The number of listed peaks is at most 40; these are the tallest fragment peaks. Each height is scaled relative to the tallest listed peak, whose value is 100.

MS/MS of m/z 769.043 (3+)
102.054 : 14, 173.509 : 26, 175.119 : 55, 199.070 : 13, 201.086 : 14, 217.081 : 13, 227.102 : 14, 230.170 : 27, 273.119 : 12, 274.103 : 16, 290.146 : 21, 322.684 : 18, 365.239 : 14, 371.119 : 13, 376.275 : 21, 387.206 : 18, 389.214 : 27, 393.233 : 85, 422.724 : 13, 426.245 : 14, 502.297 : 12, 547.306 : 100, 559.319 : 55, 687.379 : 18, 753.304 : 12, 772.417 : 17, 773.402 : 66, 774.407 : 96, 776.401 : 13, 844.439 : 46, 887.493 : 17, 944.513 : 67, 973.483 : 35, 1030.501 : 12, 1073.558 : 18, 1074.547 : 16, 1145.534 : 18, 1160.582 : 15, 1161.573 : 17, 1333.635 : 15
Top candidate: [+229.1629]-YPGPQ[+0.9840]AEGDSEGLSQGLVDR
Confidence: near certain, 98%
Chemical formula: C95[13C]4H154N25[15N]O37
Calculated mass: 2304.1073 Da
Matched intensity: 81%
Bond coverage: 17 of 19
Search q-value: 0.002
Protein: Chromogranin-A (CHGA, P10645)
Stretches of unproven order: P2-G3, P4-Q5
Explained peaks: b(3)+ 547.306, y(7)+ 774.407, b(1)+ 393.233, y(9)+ 944.513, b(5)+ 773.402, y(5)+ 559.319, y(1)+ 175.119, b(6)+ 844.439, b(7)+ 973.483, intact tag 230.170, y(3)+ 389.214, y(2)+ 290.146, y(10)+ 1073.558, y(6)+ 687.379, b(9)+ 1145.534, y(8)+ 887.493, internal SEG 274.103, y(11)+ 1160.582, internal Q[+0.9840]A 201.086, a(1)+ 365.239, internal PQ[+0.9840] 227.102, imm. E 102.054, internal SE 217.081, internal SE-H2O 199.070, y(2)-NH3+ 273.119, y(4)+ 502.297, b(8)+ 1030.501

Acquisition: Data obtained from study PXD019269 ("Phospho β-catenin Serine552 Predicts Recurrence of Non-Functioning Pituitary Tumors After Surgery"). The sample material stems from Homo sapiens. Conditions of this sample: material: pituitary tumour tissue; clinical group: non-functioning pituitary tumour; extract: TiO2 phosphopeptide enrichment; tmt channels: non-invasive/non-recurrent (126), invasive (127, 129), recurrent (130); fraction: bRPLC fraction 10. Protein digestion was performed with trypsin. Which instrument and fragmentation? LTQ Orbitrap and HCD.